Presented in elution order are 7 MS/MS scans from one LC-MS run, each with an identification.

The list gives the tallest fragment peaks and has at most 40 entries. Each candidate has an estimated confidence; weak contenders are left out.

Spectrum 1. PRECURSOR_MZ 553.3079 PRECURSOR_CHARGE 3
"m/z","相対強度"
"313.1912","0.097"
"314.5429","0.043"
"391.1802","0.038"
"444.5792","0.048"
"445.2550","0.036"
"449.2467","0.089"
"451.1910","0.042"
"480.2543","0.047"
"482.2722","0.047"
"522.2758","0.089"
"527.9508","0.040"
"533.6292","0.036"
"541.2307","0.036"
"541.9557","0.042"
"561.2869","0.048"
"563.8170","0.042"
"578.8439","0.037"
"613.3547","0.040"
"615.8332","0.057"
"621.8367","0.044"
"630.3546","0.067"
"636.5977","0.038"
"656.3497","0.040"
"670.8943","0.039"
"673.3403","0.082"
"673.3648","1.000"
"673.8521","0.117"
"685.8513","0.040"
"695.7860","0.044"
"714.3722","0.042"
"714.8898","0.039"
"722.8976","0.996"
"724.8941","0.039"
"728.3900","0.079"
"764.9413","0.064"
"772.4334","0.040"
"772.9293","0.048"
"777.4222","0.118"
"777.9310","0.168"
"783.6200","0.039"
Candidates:
#1 NVVPTFGKKKGPNANS, 0.90
PTMs: none; Matched intensity: 59%; Bonds covered: 4 of 15
What each peak is: 313.1912 = b(3); 449.2467 = y(13)+++; 482.2722 = y(14)+++; 541.2307 = y(6)-H2O; 578.8439 = b(11)++; 615.8332 = y(12)-H2O++; 673.3648 = y(13)++; 722.8976 = y(14)++; 772.4334 = y(15)++; 772.9293 = y(15)++ M+1

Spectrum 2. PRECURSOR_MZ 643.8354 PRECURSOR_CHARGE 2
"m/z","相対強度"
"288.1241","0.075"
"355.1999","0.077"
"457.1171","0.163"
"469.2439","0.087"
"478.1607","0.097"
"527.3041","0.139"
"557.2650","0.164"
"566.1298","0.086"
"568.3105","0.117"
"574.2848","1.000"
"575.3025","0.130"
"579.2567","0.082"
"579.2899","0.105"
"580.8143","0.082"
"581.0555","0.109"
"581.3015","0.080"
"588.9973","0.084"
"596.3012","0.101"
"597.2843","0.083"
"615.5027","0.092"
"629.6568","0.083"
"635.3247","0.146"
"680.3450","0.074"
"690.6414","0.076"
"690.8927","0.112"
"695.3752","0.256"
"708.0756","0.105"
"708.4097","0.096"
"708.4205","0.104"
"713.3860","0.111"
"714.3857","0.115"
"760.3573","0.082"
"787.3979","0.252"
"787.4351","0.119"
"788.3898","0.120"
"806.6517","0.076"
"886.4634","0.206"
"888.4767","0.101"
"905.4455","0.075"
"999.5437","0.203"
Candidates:
#1 EGTIVNVPEKNS, 0.90
PTMs: none; Matched intensity: 51%; Bonds covered: 4 of 11
What each peak is: 288.1241 = b(3); 355.1999 = internal-PEK; 469.2439 = internal-PEKN; 557.2650 = y(5)-NH3; 574.2848 = y(5); 596.3012 = b(6)-H2O; 597.2843 = b(6)-NH3; 635.3247 = parent-NH3++; 695.3752 = b(7)-H2O; 713.3860 = b(7); 787.3979 = y(7); 886.4634 = y(8); 999.5437 = y(9)

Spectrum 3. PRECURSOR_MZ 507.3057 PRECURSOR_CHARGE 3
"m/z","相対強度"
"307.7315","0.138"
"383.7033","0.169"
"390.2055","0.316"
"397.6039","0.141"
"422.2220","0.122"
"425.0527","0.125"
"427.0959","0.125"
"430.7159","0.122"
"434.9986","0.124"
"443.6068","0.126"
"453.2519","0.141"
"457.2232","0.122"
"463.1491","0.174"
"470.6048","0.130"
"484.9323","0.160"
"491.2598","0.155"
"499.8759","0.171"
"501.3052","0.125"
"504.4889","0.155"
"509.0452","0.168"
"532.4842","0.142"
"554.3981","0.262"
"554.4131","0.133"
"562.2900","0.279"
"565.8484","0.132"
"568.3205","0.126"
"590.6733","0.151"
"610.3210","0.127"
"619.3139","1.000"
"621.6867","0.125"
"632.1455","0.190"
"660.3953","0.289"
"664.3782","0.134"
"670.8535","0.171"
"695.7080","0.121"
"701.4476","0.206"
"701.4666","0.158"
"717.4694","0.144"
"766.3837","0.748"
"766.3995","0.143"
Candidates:
#1 TVKKIAIFGATGRTG, 0.90
PTMs: none; Matched intensity: 41%; Bonds covered: 6 of 14
What each peak is: 383.7033 = y(8)++; 390.2055 = y(4); 491.2598 = y(5); 501.3052 = parent-H2O+++; 562.2900 = y(6); 565.8484 = b(11)++; 619.3139 = y(7); 660.3953 = y(13)++; 766.3837 = y(8)

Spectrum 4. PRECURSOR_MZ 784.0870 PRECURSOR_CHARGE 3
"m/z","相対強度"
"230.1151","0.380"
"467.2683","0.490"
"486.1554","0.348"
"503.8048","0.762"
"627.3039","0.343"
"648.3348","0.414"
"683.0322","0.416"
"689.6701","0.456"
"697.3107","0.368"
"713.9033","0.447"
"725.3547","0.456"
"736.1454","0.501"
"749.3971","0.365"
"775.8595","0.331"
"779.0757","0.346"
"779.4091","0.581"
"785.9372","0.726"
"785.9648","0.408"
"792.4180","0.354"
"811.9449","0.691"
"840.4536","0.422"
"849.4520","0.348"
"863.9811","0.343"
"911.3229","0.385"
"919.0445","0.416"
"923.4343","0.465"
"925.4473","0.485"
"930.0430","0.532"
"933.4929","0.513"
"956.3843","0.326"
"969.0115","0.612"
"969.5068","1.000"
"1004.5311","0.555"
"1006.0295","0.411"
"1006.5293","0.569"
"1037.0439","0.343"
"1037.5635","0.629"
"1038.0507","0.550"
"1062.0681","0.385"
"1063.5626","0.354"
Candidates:
#1 ASALAAWGGKAANKKATQEAFMK, 0.90
PTMs: none; Matched intensity: 33%; Bonds covered: 8 of 22
What each peak is: 230.1151 = b(3); 467.2683 = b(6)-H2O; 811.9449 = y(15)++; 840.4536 = y(16)++; 925.4473 = y(8); 933.4929 = y(17)++; 969.0115 = y(18)++; 969.5068 = y(18)++ M+1; 1004.5311 = y(19)++; 1037.0439 = b(21)++; 1037.5635 = b(12)-H2O

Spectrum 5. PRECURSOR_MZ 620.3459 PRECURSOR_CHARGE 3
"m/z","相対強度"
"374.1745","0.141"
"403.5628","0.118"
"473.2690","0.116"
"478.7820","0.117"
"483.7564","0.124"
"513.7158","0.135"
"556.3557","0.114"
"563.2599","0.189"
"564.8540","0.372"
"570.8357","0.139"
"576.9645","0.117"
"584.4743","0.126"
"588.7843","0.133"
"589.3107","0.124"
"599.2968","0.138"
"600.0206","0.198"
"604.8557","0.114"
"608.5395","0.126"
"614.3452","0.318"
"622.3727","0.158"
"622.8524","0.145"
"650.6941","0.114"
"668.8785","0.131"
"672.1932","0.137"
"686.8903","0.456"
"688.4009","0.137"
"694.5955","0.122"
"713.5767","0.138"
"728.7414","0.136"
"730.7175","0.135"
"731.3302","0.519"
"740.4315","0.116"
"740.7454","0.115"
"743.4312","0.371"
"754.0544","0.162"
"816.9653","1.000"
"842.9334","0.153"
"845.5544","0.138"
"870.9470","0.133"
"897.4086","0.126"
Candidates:
#1 PEFLEDPSVLTKDKLK, 0.90
PTMs: none; Matched intensity: 47%; Bonds covered: 6 of 15
What each peak is: 374.1745 = b(3); 564.8540 = y(10)++; 614.3452 = parent-H2O+++; 622.3727 = y(11)++; 686.8903 = y(12)++; 731.3302 = b(6); 743.4312 = y(13)++; 816.9653 = y(14)++; 845.5544 = y(7); 897.4086 = b(8)-H2O

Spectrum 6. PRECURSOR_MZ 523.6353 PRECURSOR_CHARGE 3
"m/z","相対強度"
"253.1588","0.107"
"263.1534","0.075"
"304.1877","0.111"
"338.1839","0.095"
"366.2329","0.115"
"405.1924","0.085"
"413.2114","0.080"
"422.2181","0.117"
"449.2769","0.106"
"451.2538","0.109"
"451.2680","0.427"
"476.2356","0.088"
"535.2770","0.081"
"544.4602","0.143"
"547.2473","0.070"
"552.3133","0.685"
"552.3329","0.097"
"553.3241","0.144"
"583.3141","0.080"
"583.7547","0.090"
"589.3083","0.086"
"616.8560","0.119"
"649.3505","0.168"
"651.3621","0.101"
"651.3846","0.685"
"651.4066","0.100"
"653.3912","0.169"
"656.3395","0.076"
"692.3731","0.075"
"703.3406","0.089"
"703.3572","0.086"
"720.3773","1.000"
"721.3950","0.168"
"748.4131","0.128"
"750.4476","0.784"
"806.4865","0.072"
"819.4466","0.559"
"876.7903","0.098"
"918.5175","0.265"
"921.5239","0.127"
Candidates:
#1 HNLGLGGAVVVTLYR, 0.99
PTMs: none; Matched intensity: 65%; Bonds covered: 8 of 14
What each peak is: 338.1839 = y(2); 405.1924 = b(4)-NH3; 422.2181 = b(4); 451.2538 = b(10)-NH3++; 451.2680 = y(3); 535.2770 = y(4)-NH3; 552.3133 = y(4); 649.3505 = b(7); 651.3846 = y(5); 703.3572 = b(8)-NH3; 720.3773 = b(8); 750.4476 = y(6); 819.4466 = b(9); 918.5175 = b(10)

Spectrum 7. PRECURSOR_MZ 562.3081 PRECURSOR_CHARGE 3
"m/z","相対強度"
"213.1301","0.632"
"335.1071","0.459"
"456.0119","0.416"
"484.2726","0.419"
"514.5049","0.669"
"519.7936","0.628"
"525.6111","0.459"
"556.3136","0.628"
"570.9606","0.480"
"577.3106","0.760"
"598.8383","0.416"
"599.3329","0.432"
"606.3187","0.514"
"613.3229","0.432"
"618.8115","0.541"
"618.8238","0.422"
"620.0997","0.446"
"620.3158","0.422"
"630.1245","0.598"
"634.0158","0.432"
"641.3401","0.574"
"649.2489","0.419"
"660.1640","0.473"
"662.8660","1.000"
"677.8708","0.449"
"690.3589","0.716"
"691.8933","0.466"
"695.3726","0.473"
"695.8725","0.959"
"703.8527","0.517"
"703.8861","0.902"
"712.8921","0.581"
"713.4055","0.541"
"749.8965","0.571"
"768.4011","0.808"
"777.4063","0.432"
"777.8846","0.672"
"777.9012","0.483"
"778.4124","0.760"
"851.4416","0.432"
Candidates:
#1 AVGGDHKLLFWVTEI, 0.90
PTMs: none; Matched intensity: 23%; Bonds covered: 4 of 14
What each peak is: 519.7936 = b(10)++; 556.3136 = parent-H2O+++; 703.8861 = b(13)-H2O++; 712.8921 = b(13)++; 768.4011 = b(14)-H2O++; 777.4063 = b(14)++; 777.9012 = b(14)++ M+1; 778.4124 = b(8)

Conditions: The material is from Mus musculus. Recorded for this sample: material: liver; extract: endogenous peptide extract. Protease digestion: not performed. The instrument used was timsTOF HT.